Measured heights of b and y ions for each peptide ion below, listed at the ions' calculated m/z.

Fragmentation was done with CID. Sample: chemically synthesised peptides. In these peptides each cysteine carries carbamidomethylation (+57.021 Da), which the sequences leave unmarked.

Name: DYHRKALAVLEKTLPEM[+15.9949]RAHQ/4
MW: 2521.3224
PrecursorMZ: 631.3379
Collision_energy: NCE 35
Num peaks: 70
234.122 9 b(5)^3
256.140 11 y(4)^2
257.801 27 b(6)^3
263.122 5 y(6)^3
279.098 4 b(2)
284.135 37 y(2)
295.473 6 y(7)^3
295.496 6 b(7)^3
329.658 95 y(5)^2
333.168 6 y(8)^3
350.680 47 b(5)^2
352.198 13 b(9)^3
355.172 25 y(3)
386.198 66 b(6)^2
389.893 37 b(10)^3
394.179 15 y(6)^2
409.549 12 y(10)^3
416.156 26 b(3)
442.706 374 y(7)^2
442.741 374 b(7)^2
475.605 31 b(12)^3
478.259 179 b(8)^2
490.257 44 y(12)^3
499.248 48 y(8)^2
509.288 44 b(13)^3
511.274 38 y(4)
523.280 82 y(13)^3
527.793 152 b(9)^2
549.772 157 y(9)^2
584.335 150 b(10)^2
584.654 150 y(15)^3
608.333 117 y(16)^3
613.819 354 y(10)^2
622.348 173 b(16)^3
648.857 185 b(11)^2
651.031 53 y(17)^3
658.309 61 y(5)
671.359 5 b(17)^3
678.340 180 y(11)^2
700.353 91 b(5)
703.065 140 y(18)^3
712.904 118 b(12)^2
734.882 296 y(12)^2
747.072 69 b(19)^3
748.751 112 y(19)^3
763.428 79 b(13)^2
784.417 270 y(13)^2
787.352 130 y(6)
792.758 999 b(20)^3
819.970 435 b(14)^2
868.496 28 b(15)^2
876.477 85 y(15)^2
884.404 194 y(7)
884.474 194 b(7)
911.996 58 y(16)^2
933.018 221 b(16)^2
955.511 32 b(8)
976.043 7 y(17)^2
997.488 13 y(8)
1006.535 3 b(17)^2
1054.579 26 b(9)
1084.586 6 b(18)^2
1098.536 22 y(9)
1120.104 5 b(19)^2
1122.623 1 y(19)^2
1167.663 23 b(10)
1296.706 7 b(11)
1355.674 4 y(11)
1424.801 3 b(12)
1468.758 1 y(12)

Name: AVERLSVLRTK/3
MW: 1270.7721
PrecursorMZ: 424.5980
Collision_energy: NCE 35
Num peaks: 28
147.113 6 y(1)
171.113 50 b(2)
202.634 1 y(3)^2
228.632 7 b(4)^2
248.160 6 y(2)
259.176 26 y(4)^2
285.174 4 b(5)^2
300.155 6 b(3)
308.711 31 y(5)^2
328.690 18 b(6)^2
352.227 23 y(6)^2
378.224 5 b(7)^2
404.262 43 y(3)
408.769 9 y(7)^2
456.257 14 b(4)
486.819 155 y(8)^2
512.817 33 b(9)^2
517.346 160 y(4)
551.341 999 y(9)^2
563.341 49 b(10)^2
569.341 20 b(5)
600.875 223 y(10)^2
616.414 52 y(5)
656.373 54 b(6)
703.446 20 y(6)
755.441 20 b(7)
816.530 3 y(7)
868.525 1 b(8)

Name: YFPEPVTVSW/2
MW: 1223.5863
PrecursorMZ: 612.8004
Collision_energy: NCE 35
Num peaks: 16
205.097 341 y(1)
292.129 937 y(2)
311.139 224 b(2)
391.198 448 y(3)
408.192 110 b(3)
492.245 517 y(4)
537.234 669 b(4)
591.314 389 y(5)
634.287 53 b(5)
688.366 999 y(6)
733.356 856 b(6)
817.409 27 y(7)
834.403 624 b(7)
914.462 238 y(8)
933.472 951 b(8)
1020.504 376 b(9)

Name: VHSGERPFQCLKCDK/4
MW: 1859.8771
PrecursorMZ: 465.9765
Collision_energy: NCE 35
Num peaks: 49
147.113 16 y(1)
184.093 1 y(4)^3
191.098 5 b(4)^2
211.589 2 y(3)^2
237.135 178 b(2)
255.619 2 b(5)^2
262.140 4 y(2)
275.132 3 y(6)^3
275.636 3 y(4)^2
304.156 2 b(8)^3
317.818 4 y(7)^3
324.167 22 b(3)
332.178 3 y(5)^2
333.670 16 b(6)^2
346.842 4 b(9)^3
381.188 2 b(4)
382.196 4 b(7)^2
400.186 4 b(10)^3
412.194 8 y(6)^2
422.170 25 y(3)
451.225 35 y(10)^3
455.730 20 b(8)^2
476.223 3 y(7)^2
494.239 3 y(11)^3
510.231 6 b(5)
513.247 82 y(12)^3
519.759 17 b(9)^2
533.922 30 b(13)^3
542.257 999 y(13)^3
549.757 5 y(8)^2
550.265 30 y(4)
572.264 68 b(14)^3
587.943 133 y(14)^3
598.284 44 y(9)^2
599.775 25 b(10)^2
656.317 9 b(11)^2
663.349 11 y(5)
666.332 3 b(6)
676.334 3 y(10)^2
740.855 21 y(11)^2
763.385 1 b(7)
769.366 12 y(12)^2
800.380 1 b(13)^2
823.380 9 y(6)
857.893 1 b(14)^2
881.412 1 y(14)^2
910.453 1 b(8)
951.439 1 y(7)
1311.626 1 b(11)

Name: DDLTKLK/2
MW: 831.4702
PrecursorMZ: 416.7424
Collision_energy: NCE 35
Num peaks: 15
147.113 77 y(1)
231.061 295 b(2)
245.173 2 y(4)^2
260.197 120 y(2)
287.148 2 b(5)^2
301.715 363 y(5)^2
344.145 102 b(3)
359.229 791 y(6)^2
388.292 180 y(3)
445.193 117 b(4)
489.340 999 y(4)
573.288 42 b(5)
602.424 803 y(5)
686.372 163 b(6)
717.451 20 y(6)

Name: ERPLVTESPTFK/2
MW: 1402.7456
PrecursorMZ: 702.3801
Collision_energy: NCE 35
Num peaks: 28
286.151 140 b(2)
294.181 92 y(2)
395.229 32 y(3)
405.206 28 y(7)^2
413.227 7 b(7)^2
456.743 20 b(8)^2
492.282 213 y(4)
496.288 34 b(4)
505.269 11 b(9)^2
511.282 8 y(9)^2
555.793 37 b(10)^2
559.808 35 y(10)^2
579.314 408 y(5)
595.356 196 b(5)
629.327 95 b(11)^2
637.859 999 y(11)^2
696.404 47 b(6)
708.356 10 y(6)
809.404 193 y(7)
825.446 466 b(7)
908.472 58 y(8)
912.479 325 b(8)
1009.531 15 b(9)
1021.556 3 y(9)
1110.579 218 b(10)
1118.609 528 y(10)
1257.647 208 b(11)
1274.710 3 y(11)

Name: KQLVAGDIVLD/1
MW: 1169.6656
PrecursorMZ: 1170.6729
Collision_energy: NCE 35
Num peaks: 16
346.197 1 y(3)
370.245 12 b(3)
459.281 1 y(4)
469.313 65 b(4)
540.350 68 b(5)
574.308 1 y(5)
597.372 39 b(6)
631.330 3 y(6)
702.367 19 y(7)
712.399 247 b(7)
801.435 13 y(8)
825.483 414 b(8)
914.519 21 y(9)
924.551 763 b(9)
1037.635 999 b(10)
1042.578 31 y(10)

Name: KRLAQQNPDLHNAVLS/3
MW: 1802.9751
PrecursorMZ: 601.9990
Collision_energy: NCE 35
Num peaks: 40
219.134 70 y(2)
235.166 1 b(4)^2
285.203 6 b(2)
299.195 2 b(5)^2
318.202 8 y(3)
363.224 7 b(6)^2
377.216 1 y(7)^2
389.239 4 y(4)
398.287 8 b(3)
420.246 34 b(7)^2
469.325 10 b(4)
483.256 18 y(9)^2
503.282 5 y(5)
526.286 87 b(9)^2
540.278 7 y(10)^2
582.828 48 b(10)^2
597.383 2 b(5)
604.307 11 y(11)^2
640.341 6 y(6)
651.357 50 b(11)^2
668.336 7 y(12)^2
703.855 3 y(13)^2
708.379 31 b(12)^2
725.442 10 b(6)
743.897 155 b(13)^2
753.425 21 y(7)
760.397 4 y(14)^2
793.432 999 b(14)^2
838.447 61 y(15)^2
839.485 38 b(7)
849.974 460 b(15)^2
868.452 3 y(8)
936.537 1 b(8)
965.505 32 y(9)
1051.564 7 b(9)
1079.548 5 y(10)
1164.648 1 b(10)
1207.607 19 y(11)
1301.707 1 b(11)
1335.665 1 y(12)